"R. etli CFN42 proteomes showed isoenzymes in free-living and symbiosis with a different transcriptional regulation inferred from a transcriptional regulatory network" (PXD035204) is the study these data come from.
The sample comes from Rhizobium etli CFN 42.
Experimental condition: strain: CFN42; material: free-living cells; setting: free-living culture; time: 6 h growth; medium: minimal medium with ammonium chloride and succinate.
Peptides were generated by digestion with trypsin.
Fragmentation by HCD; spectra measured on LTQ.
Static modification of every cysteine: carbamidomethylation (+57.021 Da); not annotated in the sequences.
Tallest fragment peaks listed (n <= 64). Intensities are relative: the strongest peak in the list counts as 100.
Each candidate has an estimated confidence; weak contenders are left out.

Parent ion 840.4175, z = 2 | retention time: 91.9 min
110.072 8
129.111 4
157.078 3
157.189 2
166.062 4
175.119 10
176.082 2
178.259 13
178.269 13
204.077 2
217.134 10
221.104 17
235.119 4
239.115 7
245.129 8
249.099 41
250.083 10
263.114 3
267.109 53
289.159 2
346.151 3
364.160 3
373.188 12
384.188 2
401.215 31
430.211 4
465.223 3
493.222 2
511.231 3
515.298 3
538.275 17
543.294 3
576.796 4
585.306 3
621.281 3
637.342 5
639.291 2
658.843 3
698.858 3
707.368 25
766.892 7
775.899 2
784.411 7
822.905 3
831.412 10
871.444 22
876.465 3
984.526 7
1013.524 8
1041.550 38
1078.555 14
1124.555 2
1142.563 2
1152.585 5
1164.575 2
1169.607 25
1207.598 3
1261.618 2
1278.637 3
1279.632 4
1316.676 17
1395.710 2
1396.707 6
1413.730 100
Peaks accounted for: 175.119 = y1 +R, 401.215 = y3 +PE, 538.275 = y4 +H, 637.342 = y5 +V, 784.411 = y6 +F, 871.444 = y7 +S, 984.526 = y8 +L, 1041.550 = y9 +G, 1169.607 = y10 +Q, 585.306 = y10^2, 1316.676 = y11 +F, 658.843 = y11^2, 1413.730 = y12 +P, 707.368 = y12^2, 775.899 = y13^2 +H, 267.109 = b2 +EH, 364.160 = b3 +P, 511.231 = b4 +F, 639.291 = b5 +Q, 1142.563 = b10, 1279.632 = b11 +H, 384.188 = y3-NH3, 1152.585 = y10-NH3, 576.796 = y10-NH3^2, 1395.710 = y12-H2O, 1396.707 = y12-NH3, 698.858 = y12-NH3^2, 766.892 = y13-H2O^2, 249.099 = b2-H2O, 346.151 = b3-H2O, 493.222 = b4-H2O, 621.281 = b5-H2O, 1124.555 = b10-H2O, 1261.618 = b11-H2O, 239.115 = a2, 831.412 = precursor-H2O^2, 217.134 = int PF-CO, 235.119 = int HP, 245.129 = int PF, 373.188 = int PFQ, 430.211 = int PFQG, 543.294 = int PFQGL, 110.072 = imm. H
Proposed sequence: EHPFQGLSFVHPER (very high, 99%)
Theoretical neutral mass: 1678.8216 Da
Error: -0.7 ppm
Matched intensity: 82%
Bond coverage: 12 of 13
Species: Rhizobium etli
Observed mass: 1678.820 Da